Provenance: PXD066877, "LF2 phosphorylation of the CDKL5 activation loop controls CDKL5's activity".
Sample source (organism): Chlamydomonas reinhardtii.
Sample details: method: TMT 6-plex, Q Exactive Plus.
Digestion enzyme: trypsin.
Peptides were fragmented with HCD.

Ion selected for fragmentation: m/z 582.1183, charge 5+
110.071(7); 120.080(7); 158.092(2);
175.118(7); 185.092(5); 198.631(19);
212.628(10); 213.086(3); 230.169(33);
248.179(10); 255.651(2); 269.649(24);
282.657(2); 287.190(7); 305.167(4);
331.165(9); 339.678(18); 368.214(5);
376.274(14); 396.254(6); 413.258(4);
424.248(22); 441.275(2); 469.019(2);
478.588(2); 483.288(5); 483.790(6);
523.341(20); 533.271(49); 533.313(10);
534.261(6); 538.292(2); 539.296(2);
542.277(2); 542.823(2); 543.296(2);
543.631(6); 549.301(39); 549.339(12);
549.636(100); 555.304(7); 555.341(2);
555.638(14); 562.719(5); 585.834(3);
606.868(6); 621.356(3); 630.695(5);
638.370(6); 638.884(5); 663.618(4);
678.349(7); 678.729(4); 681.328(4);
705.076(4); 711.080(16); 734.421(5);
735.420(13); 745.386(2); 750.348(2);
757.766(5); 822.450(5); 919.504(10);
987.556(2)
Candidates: {"[TMT6plex]-GHNAS[Phospho]PGK[TMT6plex]DEVK[TMT6plex]PSPDFK[TMT6plex]": 0.99}
Elemental formula: C115[13C]16H209N28[15N]4O39P
Intensity explained: 39%
Bonds covered: 13 of 17
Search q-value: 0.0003
Measured neutral mass: 2905.555 Da
Residues whose order the peaks leave open: G7-V11
Peak annotations: 110.07 -> H immonium, 120.08 -> F immonium, 212.63 -> b2(2+), 230.17 -> whole tag, 269.65 -> b3(2+), 287.19 -> b1, 305.17 -> b4(2+), 339.68 -> b5-H3PO4(2+), 368.21 -> y4(2+), 376.27 -> y1, 396.25 -> a2, 424.25 -> b2, 523.34 -> y2, 538.29 -> b3, 638.37 -> y3, 638.88 -> y7(2+), 678.35 -> b5-H3PO4, 678.73 -> y12(3+), 711.08 -> y13(3+), 735.42 -> y4, 822.45 -> y5, 919.50 -> y6